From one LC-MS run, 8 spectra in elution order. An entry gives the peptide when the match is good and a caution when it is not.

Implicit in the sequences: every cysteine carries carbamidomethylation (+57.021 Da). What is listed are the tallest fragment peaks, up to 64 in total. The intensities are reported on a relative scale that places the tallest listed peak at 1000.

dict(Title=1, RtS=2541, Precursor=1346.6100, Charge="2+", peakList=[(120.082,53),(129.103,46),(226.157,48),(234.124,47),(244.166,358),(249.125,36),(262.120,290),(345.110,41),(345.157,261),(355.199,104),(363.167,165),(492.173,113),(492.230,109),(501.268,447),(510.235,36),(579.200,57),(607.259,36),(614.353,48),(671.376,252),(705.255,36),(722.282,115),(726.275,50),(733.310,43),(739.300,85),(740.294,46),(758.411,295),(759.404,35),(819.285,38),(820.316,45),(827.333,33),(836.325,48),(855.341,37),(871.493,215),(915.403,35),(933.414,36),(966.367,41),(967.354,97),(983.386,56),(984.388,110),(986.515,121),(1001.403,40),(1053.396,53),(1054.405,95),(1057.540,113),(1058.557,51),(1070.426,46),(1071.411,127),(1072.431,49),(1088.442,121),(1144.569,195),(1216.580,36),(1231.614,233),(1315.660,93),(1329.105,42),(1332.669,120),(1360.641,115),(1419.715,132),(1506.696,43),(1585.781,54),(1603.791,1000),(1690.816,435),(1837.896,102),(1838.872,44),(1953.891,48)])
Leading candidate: NFTFNDDFSPSSTSSADLSGLGAEPK at M+1 (90%)
Annotated peaks:
  120.082 imm(F)
  129.103 y1-18
  226.157 y2-18
  234.124 a2
  244.166 y2
  249.125 FT internal
  262.120 b2
  345.157 b3-18
  355.199 y3-18
  363.167 b3
  492.173 FNDD internal
  492.230 b4-18
  501.268 y5
  510.235 b4
  607.259 b5-17
  614.353 y6
  671.376 y7
  722.282 b6-17
  739.300 b6
  758.411 y8
  836.325 b7-18
  871.493 y9
  983.386 b8-18
  984.388 b8-17
  986.515 y10
  1001.403 b8
  1057.540 y11
  1070.426 b9-18
  1071.411 b9-17
  1088.442 b9
  1144.569 y12
  1231.614 y13
  1315.660 y14-17
  1332.669 y14
  1419.715 y15
  1585.781 y17-18
  1603.791 y17
  1690.816 y18
  1837.896 y19

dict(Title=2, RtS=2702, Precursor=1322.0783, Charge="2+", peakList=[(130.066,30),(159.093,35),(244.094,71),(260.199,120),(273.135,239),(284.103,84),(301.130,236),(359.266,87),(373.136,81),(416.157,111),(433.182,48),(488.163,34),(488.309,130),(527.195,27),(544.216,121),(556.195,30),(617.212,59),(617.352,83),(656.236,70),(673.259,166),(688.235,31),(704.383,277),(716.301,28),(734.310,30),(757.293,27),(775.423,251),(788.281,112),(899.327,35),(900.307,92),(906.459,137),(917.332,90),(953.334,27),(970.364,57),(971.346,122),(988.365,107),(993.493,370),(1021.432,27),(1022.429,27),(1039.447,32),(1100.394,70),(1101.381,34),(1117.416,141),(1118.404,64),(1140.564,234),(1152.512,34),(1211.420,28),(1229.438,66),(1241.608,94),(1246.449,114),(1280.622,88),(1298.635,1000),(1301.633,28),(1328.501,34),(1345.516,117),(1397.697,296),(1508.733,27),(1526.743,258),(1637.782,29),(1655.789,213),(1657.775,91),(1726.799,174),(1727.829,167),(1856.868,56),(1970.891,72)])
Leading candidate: NWDQEDEAEEVGTFSMASEEVLK (99%)
Annotated peaks:
  159.093 imm(W)
  244.094 DQ internal
  260.199 y2
  273.135 a2
  284.103 b2-17
  301.130 b2
  359.266 y3
  373.136 DQE internal
  416.157 b3
  488.163 DQED internal
  488.309 y4
  527.195 b4-17
  544.216 b4
  617.352 y5
  656.236 b5-17
  673.259 b5
  704.383 y6
  775.423 y7
  788.281 b6
  899.327 b7-18
  900.307 b7-17
  906.459 y8
  917.332 b7
  970.364 b8-18
  971.346 b8-17
  988.365 b8
  993.493 y9
  1100.394 b9-17
  1117.416 b9
  1140.564 y10
  1229.438 b10-17
  1241.608 y11
  1246.449 b10
  1280.622 y12-18
  1298.635 y12
  1328.501 b11-17
  1345.516 b11
  1397.697 y13
  1508.733 y14-18
  1526.743 y14
  1637.782 y15-18
  1655.789 y15
  1970.891 y18

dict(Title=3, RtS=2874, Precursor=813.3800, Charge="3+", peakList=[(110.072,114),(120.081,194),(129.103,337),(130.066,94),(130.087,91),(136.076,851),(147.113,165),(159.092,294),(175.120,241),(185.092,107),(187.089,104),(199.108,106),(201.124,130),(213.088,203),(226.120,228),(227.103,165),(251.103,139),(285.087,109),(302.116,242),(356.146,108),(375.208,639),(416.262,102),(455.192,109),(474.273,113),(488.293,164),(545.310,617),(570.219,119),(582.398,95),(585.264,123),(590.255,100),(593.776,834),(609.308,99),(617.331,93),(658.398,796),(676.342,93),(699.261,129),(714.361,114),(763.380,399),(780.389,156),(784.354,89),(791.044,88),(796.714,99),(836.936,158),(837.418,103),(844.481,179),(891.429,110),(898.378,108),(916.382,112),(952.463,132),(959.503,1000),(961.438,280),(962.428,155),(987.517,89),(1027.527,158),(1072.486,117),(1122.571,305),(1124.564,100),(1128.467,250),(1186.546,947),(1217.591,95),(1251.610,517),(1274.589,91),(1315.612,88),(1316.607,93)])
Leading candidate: [Acetyl]-GVIYALWDYEPQNDDELPMK (90%)
Annotated peaks:
  129.103 y1-18
  130.087 y1-17
  136.076 imm(Y)
  147.113 y1
  159.092 imm(W)
  199.108 b2
  375.208 y3
  455.192 PQND internal
  488.293 y4
  570.219 PQNDD internal
  585.264 y10-17^2
  593.776 y10^2
  617.331 y5
  699.261 PQNDDE internal
  961.438 y8
  1186.546 y10

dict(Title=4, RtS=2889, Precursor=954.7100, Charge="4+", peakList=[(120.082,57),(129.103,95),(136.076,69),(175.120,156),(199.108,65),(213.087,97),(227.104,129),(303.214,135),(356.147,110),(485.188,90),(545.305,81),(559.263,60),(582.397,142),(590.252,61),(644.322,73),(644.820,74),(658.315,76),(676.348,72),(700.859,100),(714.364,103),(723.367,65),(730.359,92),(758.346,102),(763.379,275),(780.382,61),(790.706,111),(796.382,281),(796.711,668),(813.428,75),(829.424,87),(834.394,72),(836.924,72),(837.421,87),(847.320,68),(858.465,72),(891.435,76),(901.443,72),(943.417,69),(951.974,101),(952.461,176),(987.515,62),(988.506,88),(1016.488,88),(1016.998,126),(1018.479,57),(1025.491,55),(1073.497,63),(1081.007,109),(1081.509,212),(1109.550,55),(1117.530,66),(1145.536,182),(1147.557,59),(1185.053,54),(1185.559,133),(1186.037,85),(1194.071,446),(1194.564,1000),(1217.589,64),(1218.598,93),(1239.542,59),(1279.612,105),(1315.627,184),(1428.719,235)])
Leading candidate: MGGEDDELKGLLGLPEEETELDNLTEFNTAHN[Deamidated]KR (75%); else MGGEDDELKGLLGLPEEETELDNLTEFN[Deamidated]TAHNKR (15%)
The site of the modification is ambiguous.
Annotated peaks (best match):
  120.082 imm(F)
  175.120 y1
  199.108 PE-28 internal
  227.104 PE internal
  303.214 y2
  356.147 PEE internal
  485.188 PEEE internal
  559.263 y9^2
  658.315 b13^2
  714.364 y12-18^2
  723.367 y12^2
  763.379 b15^2
  796.711 y20^3
  834.394 y21^3
  837.421 y14^2
  847.320 b8
  952.461 y16^2
  988.506 y8
  1016.998 y17^2
  1081.509 y18^2
  1109.550 y29^3
  1117.530 y9
  1145.536 b11
  1185.559 y20-18^2
  1186.037 b22^2
  1194.564 y20^2
  1218.598 y10
  1279.612 y22^2
  1315.627 b13
  1428.719 b14

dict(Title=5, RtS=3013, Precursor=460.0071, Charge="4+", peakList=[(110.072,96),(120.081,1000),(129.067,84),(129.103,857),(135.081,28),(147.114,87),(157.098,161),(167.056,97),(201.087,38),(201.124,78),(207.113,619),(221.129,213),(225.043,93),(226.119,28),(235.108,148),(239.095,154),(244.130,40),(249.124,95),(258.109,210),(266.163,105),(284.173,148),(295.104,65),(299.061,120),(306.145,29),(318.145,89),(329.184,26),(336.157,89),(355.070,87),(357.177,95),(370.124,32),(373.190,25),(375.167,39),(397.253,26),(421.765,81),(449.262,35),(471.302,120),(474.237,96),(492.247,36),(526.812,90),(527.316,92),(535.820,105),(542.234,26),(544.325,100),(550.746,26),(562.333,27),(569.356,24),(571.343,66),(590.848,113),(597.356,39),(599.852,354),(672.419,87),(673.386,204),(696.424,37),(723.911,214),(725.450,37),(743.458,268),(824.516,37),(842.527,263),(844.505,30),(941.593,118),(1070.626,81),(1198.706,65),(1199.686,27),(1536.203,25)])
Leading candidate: GVSFTFGAEVVAKFLHK (99%)
Annotated peaks:
  110.072 imm(H)
  120.081 imm(F)
  129.067 GA internal
  129.103 a2
  147.114 y1
  157.098 b2
  201.087 AE internal
  207.113 SF-28 internal
  221.129 FT-28 internal
  226.119 b3-18
  235.108 SF internal
  244.130 b3
  249.124 FT internal
  258.109 GAE internal
  266.163 y2-18
  284.173 y2
  306.145 TFG internal
  318.145 SFT-18 internal
  336.157 SFT internal
  357.177 GAEV internal
  373.190 b4-18
  397.253 y3
  421.765 y7^2
  449.262 y12^3
  471.302 y8^2
  474.237 b5-18
  492.247 b5
  526.812 y9-18^2
  527.316 y9-17^2
  535.820 y9^2
  544.325 y4
  562.333 y10-18^2
  571.343 y10^2
  590.848 y11-18^2
  599.852 y11^2
  672.419 y5
  673.386 y12^2
  723.911 y13^2
  743.458 y6
  842.527 y7
  941.593 y8
  1070.626 y9
  1198.706 y11

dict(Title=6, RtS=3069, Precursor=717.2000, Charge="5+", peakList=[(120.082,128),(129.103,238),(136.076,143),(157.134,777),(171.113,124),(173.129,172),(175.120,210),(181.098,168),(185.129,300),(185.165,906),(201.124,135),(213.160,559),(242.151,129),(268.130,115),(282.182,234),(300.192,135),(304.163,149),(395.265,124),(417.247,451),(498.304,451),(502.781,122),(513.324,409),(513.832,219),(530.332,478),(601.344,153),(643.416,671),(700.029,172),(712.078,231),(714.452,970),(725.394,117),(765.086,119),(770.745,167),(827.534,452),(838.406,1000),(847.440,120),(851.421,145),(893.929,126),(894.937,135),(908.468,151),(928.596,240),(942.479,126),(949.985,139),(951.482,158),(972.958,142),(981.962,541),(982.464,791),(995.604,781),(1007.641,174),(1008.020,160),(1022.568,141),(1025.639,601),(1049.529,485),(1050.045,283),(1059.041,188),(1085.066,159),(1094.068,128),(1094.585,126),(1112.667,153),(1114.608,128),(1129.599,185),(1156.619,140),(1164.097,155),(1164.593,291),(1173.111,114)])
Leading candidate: VLSINGVDVTEARHDHAVSLLTAASPTIALLLER (90%)
Annotated peaks:
  175.120 y1
  185.165 a2
  213.160 b2
  282.182 b3-18
  300.192 b3
  304.163 y2
  395.265 b4-18
  417.247 y3
  513.324 y9^2
  530.332 y4
  643.416 y5
  714.452 y6
  827.534 y7
  1025.639 y9
  1112.667 y10

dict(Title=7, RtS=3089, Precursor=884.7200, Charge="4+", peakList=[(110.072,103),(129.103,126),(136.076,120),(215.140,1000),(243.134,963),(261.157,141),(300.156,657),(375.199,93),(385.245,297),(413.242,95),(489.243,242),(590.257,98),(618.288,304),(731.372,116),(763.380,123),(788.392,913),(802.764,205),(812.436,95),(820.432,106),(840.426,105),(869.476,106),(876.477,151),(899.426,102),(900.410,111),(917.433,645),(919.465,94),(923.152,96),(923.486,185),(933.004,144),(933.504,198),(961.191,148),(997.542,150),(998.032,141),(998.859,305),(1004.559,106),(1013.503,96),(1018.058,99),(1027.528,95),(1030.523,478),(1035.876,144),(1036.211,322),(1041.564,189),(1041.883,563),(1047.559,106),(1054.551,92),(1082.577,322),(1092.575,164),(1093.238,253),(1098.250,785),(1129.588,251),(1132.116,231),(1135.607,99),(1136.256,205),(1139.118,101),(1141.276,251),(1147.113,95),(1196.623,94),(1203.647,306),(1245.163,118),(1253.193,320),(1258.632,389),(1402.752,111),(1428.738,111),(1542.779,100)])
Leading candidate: IEGLQNLVNLRELYLSHNGIEVIEGLENNNK at M+1 (90%)
Annotated peaks:
  110.072 imm(H)
  129.103 y1-18
  136.076 imm(Y)
  215.140 a2
  243.134 b2
  261.157 y2
  300.156 b3
  375.199 y3
  385.245 a4
  413.242 b4
  489.243 y4
  618.288 y5
  731.372 y6
  763.380 y14-17^2
  788.392 y7
  802.764 b21^3
  840.426 y15^2
  899.426 y8-18
  900.410 y8-17
  917.433 y8
  923.152 y24^3
  923.486 y24^3 M+1
  998.859 y26^3
  1013.503 y9-17
  1030.523 y9
  1041.564 y27^3
  1082.577 b19^2
  1098.250 y29^3
  1129.588 y10
  1139.118 b20^2
  1141.276 y30^3
  1203.647 b21^2
  1253.193 b22^2
  1258.632 y11
  1402.752 b25^2
  1428.738 y13
  1542.779 y14

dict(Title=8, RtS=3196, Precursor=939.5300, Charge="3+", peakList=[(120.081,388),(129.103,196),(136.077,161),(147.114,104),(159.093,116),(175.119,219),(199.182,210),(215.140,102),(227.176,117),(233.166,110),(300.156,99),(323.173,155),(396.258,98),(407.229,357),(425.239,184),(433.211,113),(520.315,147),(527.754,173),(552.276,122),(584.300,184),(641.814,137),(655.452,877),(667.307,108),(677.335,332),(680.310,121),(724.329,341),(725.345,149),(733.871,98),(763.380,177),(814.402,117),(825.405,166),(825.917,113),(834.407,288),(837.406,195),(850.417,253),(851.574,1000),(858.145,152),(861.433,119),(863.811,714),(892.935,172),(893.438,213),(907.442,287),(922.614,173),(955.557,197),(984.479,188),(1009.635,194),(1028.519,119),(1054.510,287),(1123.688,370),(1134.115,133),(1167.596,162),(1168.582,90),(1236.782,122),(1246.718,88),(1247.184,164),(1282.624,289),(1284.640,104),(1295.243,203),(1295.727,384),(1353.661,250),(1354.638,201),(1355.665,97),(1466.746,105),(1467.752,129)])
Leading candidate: IIPPQ[Deamidated]PMEGLGFLDALNSAPVPGIKIK (75%); else IIPPQPMEGLGFLDALNSAPVPGIKIK at M+1 (15%)
A deamidated peptide is hard to tell from a heavier isotope of the unmodified one.
Annotated peaks (best match):
  120.081 imm(F)
  129.103 y1-18
  147.114 y1
  199.182 a2
  227.176 b2
  300.156 EGL internal
  433.211 GFLD internal
  655.452 y6
  851.574 y8
  907.442 b8
  922.614 y9
  955.557 y19^2
  1009.635 y10
  1123.688 y11
  1134.115 y22^2
  1236.782 y12
  1247.184 y24^2
  1295.727 y25^2

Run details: The biological material was derived from Homo sapiens. The digestion used trypsin. Note that fragmentation was by HCD.